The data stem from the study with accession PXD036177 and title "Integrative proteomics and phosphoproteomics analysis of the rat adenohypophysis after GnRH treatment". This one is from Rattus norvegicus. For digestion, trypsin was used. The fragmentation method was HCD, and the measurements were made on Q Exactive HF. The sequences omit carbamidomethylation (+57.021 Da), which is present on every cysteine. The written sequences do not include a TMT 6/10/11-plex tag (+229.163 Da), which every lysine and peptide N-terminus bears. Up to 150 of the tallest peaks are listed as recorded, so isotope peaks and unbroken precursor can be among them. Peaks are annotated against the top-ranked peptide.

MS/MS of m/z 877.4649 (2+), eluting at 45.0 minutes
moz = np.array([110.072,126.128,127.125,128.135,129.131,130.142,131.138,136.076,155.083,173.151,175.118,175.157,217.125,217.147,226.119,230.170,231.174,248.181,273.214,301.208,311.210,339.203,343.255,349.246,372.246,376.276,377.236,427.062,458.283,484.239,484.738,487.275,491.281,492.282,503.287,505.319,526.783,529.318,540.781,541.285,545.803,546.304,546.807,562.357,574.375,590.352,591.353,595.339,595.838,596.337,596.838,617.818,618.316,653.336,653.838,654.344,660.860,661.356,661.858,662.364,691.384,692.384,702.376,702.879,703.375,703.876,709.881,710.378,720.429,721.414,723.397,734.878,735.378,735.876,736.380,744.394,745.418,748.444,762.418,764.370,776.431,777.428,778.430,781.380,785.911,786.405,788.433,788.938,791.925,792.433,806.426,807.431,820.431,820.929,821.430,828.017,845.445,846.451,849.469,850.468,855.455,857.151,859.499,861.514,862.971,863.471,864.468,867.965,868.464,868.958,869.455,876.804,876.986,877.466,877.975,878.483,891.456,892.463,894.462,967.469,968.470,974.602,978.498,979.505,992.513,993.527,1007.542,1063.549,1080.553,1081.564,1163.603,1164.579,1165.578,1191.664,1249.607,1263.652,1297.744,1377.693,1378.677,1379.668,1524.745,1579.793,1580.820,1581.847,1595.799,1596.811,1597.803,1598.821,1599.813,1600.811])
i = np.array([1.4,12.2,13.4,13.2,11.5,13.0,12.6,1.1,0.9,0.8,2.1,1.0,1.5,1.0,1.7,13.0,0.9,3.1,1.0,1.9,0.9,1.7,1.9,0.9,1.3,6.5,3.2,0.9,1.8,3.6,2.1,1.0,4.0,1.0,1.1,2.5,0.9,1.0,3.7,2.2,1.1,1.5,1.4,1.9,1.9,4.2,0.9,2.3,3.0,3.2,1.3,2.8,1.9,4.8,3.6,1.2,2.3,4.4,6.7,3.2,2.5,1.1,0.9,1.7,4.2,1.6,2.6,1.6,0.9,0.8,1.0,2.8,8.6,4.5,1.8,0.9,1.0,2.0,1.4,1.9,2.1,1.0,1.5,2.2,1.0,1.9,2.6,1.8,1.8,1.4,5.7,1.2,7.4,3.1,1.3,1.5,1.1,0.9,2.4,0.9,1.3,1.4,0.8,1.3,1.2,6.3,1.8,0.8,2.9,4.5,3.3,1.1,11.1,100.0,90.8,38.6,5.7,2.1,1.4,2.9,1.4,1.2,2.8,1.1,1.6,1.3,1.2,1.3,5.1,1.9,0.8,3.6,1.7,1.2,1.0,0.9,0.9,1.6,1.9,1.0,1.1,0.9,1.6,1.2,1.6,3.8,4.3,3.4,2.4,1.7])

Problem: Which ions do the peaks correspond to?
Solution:
y_1: 376.276
y_2: 505.319
y_4: 691.384
y_5: 762.418
y_6: 863.471
y_7: 978.498
y_8: 1164.579
y_9: 1263.652
y_10: 1377.693
b_1: 377.236
b_2: 491.281
b_3: 590.352
b_4: 776.431
b_5: 891.456
b_6: 992.513
b_7: 1063.549
b_9: 1249.607
a_1: 349.246
a_3: 562.357
precursor-H2O++: 868.464
precursor-NH3++: 868.958
precursor++: 877.466
cleaved tag: 230.170
reporter ion: 126.128
reporter ion: 127.125
reporter ion: 128.135
reporter ion: 129.131
reporter ion: 130.142
reporter ion: 131.138
cleaved tag isotope: 231.174
b_2 isotope: 492.282
b_3 isotope: 591.353
y_4 isotope: 692.384
b_4 isotope: 777.428
y_6 isotope: 864.468
precursor-NH3++ isotope: 869.455
precursor++ isotope: 877.975
precursor++ 2nd isotope: 878.483
b_5 isotope: 892.463
y_7 isotope: 979.505
y_8 isotope: 1165.578

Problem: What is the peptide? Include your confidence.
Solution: FNVWDTAGQ[Deamidated]EK (prob. 0.98)

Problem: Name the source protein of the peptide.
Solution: GTP-binding nuclear protein Ran, testis-specific isoform (Rasl2-9, Q8K586), residues 61 to 71 (other genes whose proteins hold it: 2).